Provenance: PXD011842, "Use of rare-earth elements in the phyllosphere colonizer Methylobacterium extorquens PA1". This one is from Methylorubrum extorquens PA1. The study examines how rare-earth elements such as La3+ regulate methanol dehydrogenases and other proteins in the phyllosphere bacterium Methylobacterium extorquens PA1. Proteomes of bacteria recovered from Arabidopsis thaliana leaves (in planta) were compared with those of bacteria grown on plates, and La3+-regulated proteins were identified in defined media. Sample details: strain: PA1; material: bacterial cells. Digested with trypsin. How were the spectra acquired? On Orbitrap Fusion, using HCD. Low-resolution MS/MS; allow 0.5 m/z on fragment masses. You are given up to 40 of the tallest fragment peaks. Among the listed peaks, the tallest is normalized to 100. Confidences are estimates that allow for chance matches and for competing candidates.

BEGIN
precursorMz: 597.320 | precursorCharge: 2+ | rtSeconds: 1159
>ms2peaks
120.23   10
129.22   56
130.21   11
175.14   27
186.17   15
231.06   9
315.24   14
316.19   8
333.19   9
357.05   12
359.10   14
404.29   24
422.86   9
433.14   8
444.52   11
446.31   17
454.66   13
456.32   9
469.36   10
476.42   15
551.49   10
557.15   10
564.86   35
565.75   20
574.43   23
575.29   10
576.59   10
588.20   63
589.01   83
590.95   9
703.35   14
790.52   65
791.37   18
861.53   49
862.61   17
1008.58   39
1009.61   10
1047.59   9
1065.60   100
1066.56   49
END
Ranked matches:
#1 KGFASEQAISR (confident)
Modifications: none
Theoretical neutral mass: 1192.6200 Da
Precursor neutral mass: 1192.625 Da
Residues the ladder does not order: A8-S10
Peak identities:
| m/z | ion |
|---|---|
| 120.23 | F immonium |
| 175.14 | y1 |
| 186.17 | b2 |
| 315.24 | b3-H2O |
| 333.19 | b3 |
| 404.29 | b4 |
| 446.31 | y4 |
| 574.43 | y5 |
| 575.29 | y5 isotope |
| 588.20 | precursor-H2O^2 |
| 703.35 | y6 |
| 790.52 | y7 |
| 791.37 | y7 isotope |
| 861.53 | y8 |
| 862.61 | y8 isotope |
| 1008.58 | y9 |
| 1009.61 | y9 isotope |
| 1047.59 | y10-H2O |
| 1065.60 | y10 |
| 1066.56 | y10 isotope |